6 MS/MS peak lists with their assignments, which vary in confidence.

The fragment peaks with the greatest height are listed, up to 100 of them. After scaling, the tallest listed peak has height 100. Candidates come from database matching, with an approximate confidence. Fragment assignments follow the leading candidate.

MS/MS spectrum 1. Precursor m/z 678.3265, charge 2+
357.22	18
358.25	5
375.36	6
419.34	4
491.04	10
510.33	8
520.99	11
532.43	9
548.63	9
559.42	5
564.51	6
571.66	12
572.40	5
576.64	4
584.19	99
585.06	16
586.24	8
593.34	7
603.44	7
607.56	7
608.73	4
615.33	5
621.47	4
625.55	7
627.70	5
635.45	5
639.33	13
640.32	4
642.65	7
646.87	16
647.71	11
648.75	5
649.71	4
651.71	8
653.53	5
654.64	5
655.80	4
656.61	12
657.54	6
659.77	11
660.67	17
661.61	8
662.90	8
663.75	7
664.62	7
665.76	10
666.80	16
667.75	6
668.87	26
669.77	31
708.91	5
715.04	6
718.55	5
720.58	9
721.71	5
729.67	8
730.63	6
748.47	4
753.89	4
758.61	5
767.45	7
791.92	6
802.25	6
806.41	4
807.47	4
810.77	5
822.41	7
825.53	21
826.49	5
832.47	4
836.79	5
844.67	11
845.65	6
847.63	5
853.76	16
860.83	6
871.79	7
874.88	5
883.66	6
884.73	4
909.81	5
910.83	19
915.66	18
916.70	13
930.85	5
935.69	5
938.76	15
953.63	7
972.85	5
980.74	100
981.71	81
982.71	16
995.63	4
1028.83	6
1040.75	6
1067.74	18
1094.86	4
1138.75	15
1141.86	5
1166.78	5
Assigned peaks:
m/z 720.58: y7
m/z 980.74: y9 +PY
m/z 491.04: y9^2+
m/z 584.19: y10^2+ +W
m/z 357.22: b3-18
m/z 668.87: p-18^2+
m/z 669.77: p-17^2+
m/z 358.25: b3-18 isotope
m/z 721.71: y7 isotope
Best hit: TSWPYGSGVWSK selected as M+1
Estimated confidence: very strong
Formula: C64H87N15O18; Bonds covered: 3 of 11; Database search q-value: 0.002

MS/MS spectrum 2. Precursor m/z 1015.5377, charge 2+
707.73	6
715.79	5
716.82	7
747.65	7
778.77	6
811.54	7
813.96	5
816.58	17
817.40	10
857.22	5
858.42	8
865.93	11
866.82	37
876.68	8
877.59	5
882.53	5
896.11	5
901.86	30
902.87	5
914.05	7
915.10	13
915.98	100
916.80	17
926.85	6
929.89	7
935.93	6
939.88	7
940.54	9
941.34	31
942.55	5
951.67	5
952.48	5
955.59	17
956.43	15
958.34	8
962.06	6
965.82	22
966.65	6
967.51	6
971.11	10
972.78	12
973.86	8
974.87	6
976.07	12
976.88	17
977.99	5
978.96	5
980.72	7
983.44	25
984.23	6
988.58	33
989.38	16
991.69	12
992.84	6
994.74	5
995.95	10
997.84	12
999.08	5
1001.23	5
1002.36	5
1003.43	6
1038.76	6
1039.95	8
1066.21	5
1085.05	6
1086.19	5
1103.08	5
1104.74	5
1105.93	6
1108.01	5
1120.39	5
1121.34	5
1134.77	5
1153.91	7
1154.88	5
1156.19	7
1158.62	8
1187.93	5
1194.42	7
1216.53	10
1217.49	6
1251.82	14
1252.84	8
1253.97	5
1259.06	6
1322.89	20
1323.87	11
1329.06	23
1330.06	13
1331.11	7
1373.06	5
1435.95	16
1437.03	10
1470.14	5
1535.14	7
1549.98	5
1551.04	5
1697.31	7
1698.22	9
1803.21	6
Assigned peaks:
m/z 747.65: y6
m/z 876.68: y7 +E
m/z 991.69: y8 +D
m/z 1104.74: y9 +I
m/z 1251.82: y10 +M(ox)
m/z 1322.89: y11 +A
m/z 1435.95: y12 +L
m/z 901.86: y16^2+
m/z 965.82: y17^2+ +K
m/z 707.73: b7
m/z 778.77: b8 +A
m/z 1038.76: b10 +M(ox)I
m/z 1153.91: b11 +D
m/z 877.59: y7 isotope
m/z 992.84: y8 isotope
m/z 1154.88: b11 isotope
m/z 1252.84: y10 isotope
m/z 1323.87: y11 isotope
m/z 1437.03: y12 isotope
Best hit: VKPVAVLAM(ox)IDEGELDWK selected as M+1
Estimated confidence: very strong
Formula: C92H149N21O28S; Bonds covered: 9 of 17; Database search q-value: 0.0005

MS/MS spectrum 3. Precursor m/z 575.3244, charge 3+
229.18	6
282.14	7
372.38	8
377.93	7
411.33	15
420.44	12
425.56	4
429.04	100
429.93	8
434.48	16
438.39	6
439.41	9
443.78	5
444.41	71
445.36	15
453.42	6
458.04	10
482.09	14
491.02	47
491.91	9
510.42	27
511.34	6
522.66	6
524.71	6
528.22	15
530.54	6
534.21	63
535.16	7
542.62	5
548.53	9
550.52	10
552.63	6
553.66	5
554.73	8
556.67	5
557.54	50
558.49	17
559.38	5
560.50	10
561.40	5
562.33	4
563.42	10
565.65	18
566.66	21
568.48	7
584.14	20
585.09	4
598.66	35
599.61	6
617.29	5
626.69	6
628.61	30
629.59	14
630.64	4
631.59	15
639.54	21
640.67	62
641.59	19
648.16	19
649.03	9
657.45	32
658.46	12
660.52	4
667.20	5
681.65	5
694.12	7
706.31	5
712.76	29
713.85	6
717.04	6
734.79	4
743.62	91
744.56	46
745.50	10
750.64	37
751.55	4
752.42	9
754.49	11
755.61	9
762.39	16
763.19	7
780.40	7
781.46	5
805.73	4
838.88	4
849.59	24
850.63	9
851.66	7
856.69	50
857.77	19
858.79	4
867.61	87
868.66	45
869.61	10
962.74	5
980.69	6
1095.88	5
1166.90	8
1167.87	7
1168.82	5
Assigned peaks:
m/z 444.41: y4
m/z 557.54: y5 +I
m/z 628.61: y6 +A
m/z 743.62: y7 +D
m/z 372.38: y7^2+
m/z 856.69: y8 +I
m/z 429.04: y8^2+
m/z 534.21: y10^2+ +PI
m/z 598.66: y11^2+ +E
m/z 648.16: y12^2+ +V
m/z 712.76: y13^2+ +E
m/z 762.39: y14^2+ +V
m/z 657.45: b6
m/z 754.49: b7 +P
m/z 867.61: b8 +I
m/z 434.48: b8^2+
m/z 980.69: b9 +I
m/z 491.02: b9^2+
m/z 548.53: b10^2+ +D
m/z 584.14: b11^2+ +A
m/z 640.67: b12^2+ +I
m/z 411.33: b4-18
m/z 510.42: b5-18
m/z 849.59: b8-18
m/z 482.09: b9-18^2+
m/z 631.59: b12-18^2+
m/z 445.36: y4 isotope
m/z 511.34: b5-18 isotope
m/z 558.49: y5 isotope
m/z 629.59: y6 isotope
m/z 658.46: b6 isotope
m/z 744.56: y7 isotope
m/z 850.63: b8-18 isotope
m/z 857.77: y8 isotope
m/z 868.66: b8 isotope
Best hit: EAVEVEPIIDAIPSLK selected as M+1
Estimated confidence: very strong
Formula: C78H131N17O26; Bonds covered: 11 of 15; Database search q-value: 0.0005

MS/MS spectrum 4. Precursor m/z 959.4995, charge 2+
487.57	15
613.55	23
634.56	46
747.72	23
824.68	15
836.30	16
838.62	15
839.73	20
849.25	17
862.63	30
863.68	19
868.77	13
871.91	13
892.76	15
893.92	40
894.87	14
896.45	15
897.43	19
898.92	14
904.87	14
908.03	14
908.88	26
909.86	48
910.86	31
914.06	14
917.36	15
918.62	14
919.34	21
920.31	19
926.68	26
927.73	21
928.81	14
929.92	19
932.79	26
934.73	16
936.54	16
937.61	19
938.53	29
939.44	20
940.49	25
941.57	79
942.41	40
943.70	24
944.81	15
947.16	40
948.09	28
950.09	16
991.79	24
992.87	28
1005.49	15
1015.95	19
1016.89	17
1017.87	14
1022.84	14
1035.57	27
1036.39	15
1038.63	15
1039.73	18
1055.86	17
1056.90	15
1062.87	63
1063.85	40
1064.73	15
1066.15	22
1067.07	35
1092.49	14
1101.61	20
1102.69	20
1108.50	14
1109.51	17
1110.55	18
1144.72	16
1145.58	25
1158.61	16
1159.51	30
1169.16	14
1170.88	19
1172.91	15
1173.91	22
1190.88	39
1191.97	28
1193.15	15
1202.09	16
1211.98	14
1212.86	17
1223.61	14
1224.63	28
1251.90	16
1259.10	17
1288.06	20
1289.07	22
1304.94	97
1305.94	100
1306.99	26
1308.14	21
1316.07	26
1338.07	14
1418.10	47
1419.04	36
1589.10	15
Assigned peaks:
m/z 487.57: y5
m/z 634.56: y6 +F
m/z 747.72: y7 +I
m/z 862.63: y8 +D
m/z 991.79: y9 +E
m/z 1062.87: y10 +A
m/z 1190.88: y11 +Q
m/z 1304.94: y12 +N
m/z 1418.10: y13 +I
m/z 893.92: y17^2+
m/z 613.55: b6
m/z 926.68: b9 +NQA
m/z 1055.86: b10 +E
m/z 1170.88: b11 +D
m/z 838.62: b8-17
m/z 1038.63: b10-17
m/z 950.09: p-18^2+
m/z 863.68: y8 isotope
m/z 1063.85: y10 isotope
m/z 1191.97: y11 isotope
m/z 1305.94: y12 isotope
m/z 1419.04: y13 isotope
Best hit: MPTGLINQAEDIFAGAIR selected as M+1
Estimated confidence: strong
Formula: C84H137N23O26S; Bonds covered: 10 of 17; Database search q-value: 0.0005

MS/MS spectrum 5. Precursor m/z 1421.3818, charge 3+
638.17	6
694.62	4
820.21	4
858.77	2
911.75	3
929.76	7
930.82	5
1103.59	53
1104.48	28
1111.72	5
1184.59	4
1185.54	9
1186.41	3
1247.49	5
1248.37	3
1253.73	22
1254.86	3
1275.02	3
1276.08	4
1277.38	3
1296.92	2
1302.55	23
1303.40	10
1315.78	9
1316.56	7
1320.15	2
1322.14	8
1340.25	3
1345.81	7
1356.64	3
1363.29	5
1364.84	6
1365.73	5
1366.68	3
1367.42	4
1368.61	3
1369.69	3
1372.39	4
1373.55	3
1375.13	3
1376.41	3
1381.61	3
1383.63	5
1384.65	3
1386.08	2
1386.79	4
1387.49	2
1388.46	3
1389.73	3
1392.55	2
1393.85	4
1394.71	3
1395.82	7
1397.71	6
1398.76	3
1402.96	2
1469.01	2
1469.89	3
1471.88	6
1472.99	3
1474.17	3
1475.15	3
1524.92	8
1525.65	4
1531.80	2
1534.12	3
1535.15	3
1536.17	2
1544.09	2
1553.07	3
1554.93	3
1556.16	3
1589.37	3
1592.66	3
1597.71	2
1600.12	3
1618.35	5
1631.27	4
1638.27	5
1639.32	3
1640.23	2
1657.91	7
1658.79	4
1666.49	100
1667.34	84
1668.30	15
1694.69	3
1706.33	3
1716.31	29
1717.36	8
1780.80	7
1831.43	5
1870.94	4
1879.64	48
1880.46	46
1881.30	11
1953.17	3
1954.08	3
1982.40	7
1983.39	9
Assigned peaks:
m/z 1345.81: y12
m/z 1103.59: y20^2+
m/z 1185.54: y21^2+ +Y
m/z 1315.78: y23^2+ +NF
m/z 1524.92: y27^2+
m/z 1589.37: y28^2+ +E
m/z 1666.49: y30^2+ +PG
m/z 1716.31: y31^2+ +V
m/z 1879.64: y34^2+ +PTE
m/z 1253.73: y34^3+
m/z 1953.17: y35^2+ +F
m/z 1302.55: y35^3+
m/z 1531.80: b14
Best hit: IIEFPTEVPGETAFVNFYPPSN(deam)GDYEAPPEEKPPLLVR selected as M+2
Estimated confidence: moderate

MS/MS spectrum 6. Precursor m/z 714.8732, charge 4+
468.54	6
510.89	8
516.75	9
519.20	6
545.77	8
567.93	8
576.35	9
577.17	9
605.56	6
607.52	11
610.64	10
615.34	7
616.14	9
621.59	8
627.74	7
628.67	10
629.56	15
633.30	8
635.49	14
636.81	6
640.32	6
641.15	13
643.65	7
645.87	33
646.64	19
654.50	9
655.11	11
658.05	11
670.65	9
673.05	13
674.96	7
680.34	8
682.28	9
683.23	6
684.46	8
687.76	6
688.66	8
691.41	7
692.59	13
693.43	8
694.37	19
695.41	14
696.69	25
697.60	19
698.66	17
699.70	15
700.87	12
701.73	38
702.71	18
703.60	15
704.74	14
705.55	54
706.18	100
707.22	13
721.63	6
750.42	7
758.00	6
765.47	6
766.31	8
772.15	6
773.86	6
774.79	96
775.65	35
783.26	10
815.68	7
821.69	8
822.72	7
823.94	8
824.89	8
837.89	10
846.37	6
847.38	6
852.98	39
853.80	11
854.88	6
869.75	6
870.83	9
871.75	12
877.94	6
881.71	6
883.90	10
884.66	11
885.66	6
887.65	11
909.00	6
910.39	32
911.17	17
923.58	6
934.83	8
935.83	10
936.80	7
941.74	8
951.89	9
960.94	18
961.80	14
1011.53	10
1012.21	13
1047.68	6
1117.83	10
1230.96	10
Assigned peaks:
m/z 750.42: y6
m/z 774.79: y13^2+
m/z 852.98: y15^2+ +GV
m/z 910.39: y16^2+ +D
m/z 960.94: y17^2+ +T
m/z 576.35: b11^2+
m/z 654.50: b13^2+ +GV
m/z 607.52: b6 or y16^3+
Best hit: IGSHVIITNTDGVQ(deam)EAERPSEGIYIR selected as M+1
Estimated confidence: strong
Formula: C123H199N35O43; Bonds covered: 5 of 25

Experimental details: The sample was sourced from Selaginella moellendorffii. Digestion: trypsin. What were the spectra measured on? Orbitrap Fusion Lumos. Fragments were measured at unit resolution, so match them within 0.5 m/z.